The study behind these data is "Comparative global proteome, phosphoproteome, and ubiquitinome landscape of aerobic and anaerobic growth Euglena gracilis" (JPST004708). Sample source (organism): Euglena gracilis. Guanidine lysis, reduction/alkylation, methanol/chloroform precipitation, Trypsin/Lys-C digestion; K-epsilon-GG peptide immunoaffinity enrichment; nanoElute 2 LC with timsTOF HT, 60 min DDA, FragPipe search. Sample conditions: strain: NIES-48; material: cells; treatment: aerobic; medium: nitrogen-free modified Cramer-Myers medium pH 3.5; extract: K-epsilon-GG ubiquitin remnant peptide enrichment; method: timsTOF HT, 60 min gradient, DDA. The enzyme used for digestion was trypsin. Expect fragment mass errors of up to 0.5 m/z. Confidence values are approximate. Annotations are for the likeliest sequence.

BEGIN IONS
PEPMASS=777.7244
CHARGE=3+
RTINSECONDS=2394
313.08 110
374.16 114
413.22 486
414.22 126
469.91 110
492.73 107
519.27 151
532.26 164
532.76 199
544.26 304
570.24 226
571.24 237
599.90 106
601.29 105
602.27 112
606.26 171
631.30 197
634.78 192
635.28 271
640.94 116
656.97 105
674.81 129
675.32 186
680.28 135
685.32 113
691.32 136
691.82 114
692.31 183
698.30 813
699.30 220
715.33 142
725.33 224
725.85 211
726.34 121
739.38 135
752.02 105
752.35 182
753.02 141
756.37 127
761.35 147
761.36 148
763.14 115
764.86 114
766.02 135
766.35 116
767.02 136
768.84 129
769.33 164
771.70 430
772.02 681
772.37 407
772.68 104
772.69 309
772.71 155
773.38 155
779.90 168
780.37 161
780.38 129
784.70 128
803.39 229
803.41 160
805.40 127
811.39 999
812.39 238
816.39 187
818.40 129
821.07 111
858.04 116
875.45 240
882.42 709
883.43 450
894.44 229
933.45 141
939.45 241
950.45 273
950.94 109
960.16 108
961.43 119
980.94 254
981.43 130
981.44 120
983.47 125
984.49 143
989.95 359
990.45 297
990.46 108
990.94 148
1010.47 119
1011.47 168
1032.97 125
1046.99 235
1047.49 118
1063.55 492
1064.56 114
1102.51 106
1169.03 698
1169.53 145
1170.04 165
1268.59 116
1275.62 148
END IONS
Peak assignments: 570.24 = y4, 698.30 = y5, 811.39 = y6, 882.42 = y7, 983.47 = y8, 606.26 = y10^2, 1268.59 = y11, 634.78 = y11^2, 691.32 = y12^2, 764.86 = y13^2, 894.44 = y16^2, 960.16 = y17^2, 413.22 = b3, 544.26 = b4, 631.30 = b5, 803.39 = b7, 950.45 = b8, 1063.55 = b9, 532.26 = b9^2, 674.81 = b12^2, 725.33 = b13^2, 680.28 = y5-H2O, 685.32 = b6-NH3, 933.45 = b8-NH3, 772.02 = precursor-H2O^3, 414.22 = b3+i, 699.30 = y5+i, 812.39 = y6+i, 883.43 = y7+i, 1064.56 = b9+i
Peptide matches:
* GLK[GG]MSATFIGNNTAIQEM[Oxidation]FK (0.99)
Theoretical neutral mass: 2330.1399 Da
Measured neutral mass: 2330.151 Da
Residues the ladder does not order: G1-K3, A6-T7, E17-K20